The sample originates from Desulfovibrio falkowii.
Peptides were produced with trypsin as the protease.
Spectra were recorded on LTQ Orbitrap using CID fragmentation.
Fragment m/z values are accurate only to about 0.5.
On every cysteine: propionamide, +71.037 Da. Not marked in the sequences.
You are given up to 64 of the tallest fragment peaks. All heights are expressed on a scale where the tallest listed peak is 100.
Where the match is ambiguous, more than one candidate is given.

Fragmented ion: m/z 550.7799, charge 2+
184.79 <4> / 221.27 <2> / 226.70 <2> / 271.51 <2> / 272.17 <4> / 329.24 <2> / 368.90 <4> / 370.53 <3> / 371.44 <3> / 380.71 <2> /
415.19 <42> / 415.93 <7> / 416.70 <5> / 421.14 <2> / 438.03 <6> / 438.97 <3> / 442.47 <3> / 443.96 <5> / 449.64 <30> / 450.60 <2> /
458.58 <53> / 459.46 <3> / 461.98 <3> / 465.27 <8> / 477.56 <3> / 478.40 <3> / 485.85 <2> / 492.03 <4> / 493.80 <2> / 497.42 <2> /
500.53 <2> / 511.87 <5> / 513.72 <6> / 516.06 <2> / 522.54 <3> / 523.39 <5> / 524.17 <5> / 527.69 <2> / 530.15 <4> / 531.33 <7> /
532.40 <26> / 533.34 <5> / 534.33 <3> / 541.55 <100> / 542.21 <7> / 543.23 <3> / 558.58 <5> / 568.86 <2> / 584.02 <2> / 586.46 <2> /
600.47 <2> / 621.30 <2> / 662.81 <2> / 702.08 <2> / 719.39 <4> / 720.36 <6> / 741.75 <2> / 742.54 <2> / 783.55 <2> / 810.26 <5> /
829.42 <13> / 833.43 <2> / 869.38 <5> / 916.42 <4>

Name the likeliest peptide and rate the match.
LASPCGPTAGR [99%]

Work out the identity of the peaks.
541.55 (parent-H2O++); 458.58 (y9++); 415.19 (y8++); 449.64 (y9-H2O++); 829.42 (y8); 869.38 (b9); 916.42 (y9); 272.17 (b3)

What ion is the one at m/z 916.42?
m/z 916.42, ion y9, the last 9 residues (SPCGPTAGR), charge 1+.

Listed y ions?
y8 and y9.